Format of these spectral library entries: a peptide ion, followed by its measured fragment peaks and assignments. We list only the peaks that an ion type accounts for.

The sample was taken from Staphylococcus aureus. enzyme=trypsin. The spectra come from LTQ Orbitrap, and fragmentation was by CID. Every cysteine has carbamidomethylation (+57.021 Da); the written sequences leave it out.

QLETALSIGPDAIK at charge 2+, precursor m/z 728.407
526.253;10.7 b5-NH3
543.315;13.6 y5
600.337;56.3 y6
638.353;3.0 b6-H2O
639.338;8.6 b6-NH3
656.363;7.1 b6
713.421;15.7 y7
719.403;100.0 prec-H2O^2+
743.396;2.9 b7
800.454;41.2 y8
838.470;11.7 b8-H2O
856.479;5.1 b8
895.494;3.5 b9-H2O
896.482;3.8 b9-NH3
913.535;23.0 y9
984.576;7.4 y10
1085.623;9.9 y11
1214.667;9.9 y12
1309.705;3.1 b13
Conf.: 99%